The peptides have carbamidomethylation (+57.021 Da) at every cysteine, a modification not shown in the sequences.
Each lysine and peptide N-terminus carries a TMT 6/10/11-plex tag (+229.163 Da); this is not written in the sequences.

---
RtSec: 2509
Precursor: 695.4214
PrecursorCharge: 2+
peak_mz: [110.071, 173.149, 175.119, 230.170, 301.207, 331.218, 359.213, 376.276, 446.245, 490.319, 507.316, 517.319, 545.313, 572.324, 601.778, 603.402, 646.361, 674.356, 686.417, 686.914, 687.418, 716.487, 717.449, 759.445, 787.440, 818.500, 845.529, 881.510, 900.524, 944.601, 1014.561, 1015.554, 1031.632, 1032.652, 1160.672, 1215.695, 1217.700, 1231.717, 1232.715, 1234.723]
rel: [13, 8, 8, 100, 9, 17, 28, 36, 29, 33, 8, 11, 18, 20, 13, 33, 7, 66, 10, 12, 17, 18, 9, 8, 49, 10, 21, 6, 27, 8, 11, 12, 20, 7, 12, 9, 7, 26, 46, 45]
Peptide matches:
- ESVEIINK, probability 0.99
Elemental formula: C56[13C]8H110N12[15N]2O19
Mass error: +0.1 ppm
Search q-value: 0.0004
Protein's organism: Mus musculus
Neutral mass: 1388.828 Da
Peaks accounted for: cleaved tag at 230.17, a1 at 331.22, b1 at 359.21, y1 at 376.28, b2 at 446.25, y2 at 490.32, y7-H2O 2+ at 507.32, a3 at 517.32, b3 at 545.31, y3 at 603.40, a4 at 646.36, b4 at 674.36, precursor-H2O 2+ at 686.42, precursor-NH3 2+ at 686.91, precursor-NH3 2+ 13C at 687.42, y4 at 716.49, a5 at 759.45, b5 at 787.44, y5 at 845.53, b6 at 900.52, y6 at 944.60, b7 at 1014.56, y7 at 1031.63

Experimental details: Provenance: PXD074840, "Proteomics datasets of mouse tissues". Species sampled: Mus musculus. The proteins had been digested by trypsin. Acquisition: HCD on Orbitrap Exploris 240.